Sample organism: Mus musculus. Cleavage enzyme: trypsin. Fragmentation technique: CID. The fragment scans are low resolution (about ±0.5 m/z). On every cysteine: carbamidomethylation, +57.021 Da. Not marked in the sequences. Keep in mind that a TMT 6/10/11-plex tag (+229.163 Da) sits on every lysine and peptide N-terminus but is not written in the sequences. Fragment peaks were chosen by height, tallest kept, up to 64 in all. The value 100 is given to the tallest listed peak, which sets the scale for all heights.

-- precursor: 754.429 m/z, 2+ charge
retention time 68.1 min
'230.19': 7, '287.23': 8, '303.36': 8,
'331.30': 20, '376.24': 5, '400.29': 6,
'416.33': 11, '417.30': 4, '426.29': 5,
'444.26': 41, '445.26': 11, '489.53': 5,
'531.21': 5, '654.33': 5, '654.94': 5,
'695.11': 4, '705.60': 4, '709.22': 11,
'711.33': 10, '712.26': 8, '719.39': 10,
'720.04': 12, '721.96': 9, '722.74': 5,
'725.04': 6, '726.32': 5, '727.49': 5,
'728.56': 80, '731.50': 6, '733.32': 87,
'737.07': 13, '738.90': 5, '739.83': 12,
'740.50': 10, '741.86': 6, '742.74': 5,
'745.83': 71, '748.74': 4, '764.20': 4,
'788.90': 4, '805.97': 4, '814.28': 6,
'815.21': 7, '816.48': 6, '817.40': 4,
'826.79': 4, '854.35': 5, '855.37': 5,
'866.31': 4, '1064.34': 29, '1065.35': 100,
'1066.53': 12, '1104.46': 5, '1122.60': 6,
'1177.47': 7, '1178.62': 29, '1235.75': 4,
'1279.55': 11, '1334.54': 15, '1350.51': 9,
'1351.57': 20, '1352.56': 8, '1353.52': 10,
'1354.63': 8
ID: TLPLCYGSIVR
Confidence: 98%
Mods: only the fixed ones; Molecular formula: C65[13C]4H115N16[15N]O18S; Share of listed intensity explained: 26%; Cleavages seen: 5 of 10; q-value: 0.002; Protein: Structural maintenance of chromosomes flexible hinge domain-containing protein 1 (Smchd1, Q6P5D8); Residues: 620-630; Measured neutral mass: 1506.843 Da; Order not shown by the fragments: P3-L4, G7-R11
Peaks accounted for:
a1: 303.36
b1: 331.30
a2: 416.33
b2-H2O: 426.29
b2: 444.26
b2 13C: 445.26
y5: 531.21
b4: 654.33
precursor-H2O^2: 745.83
b5: 814.28
y7: 854.35
y9: 1064.34
y10: 1177.47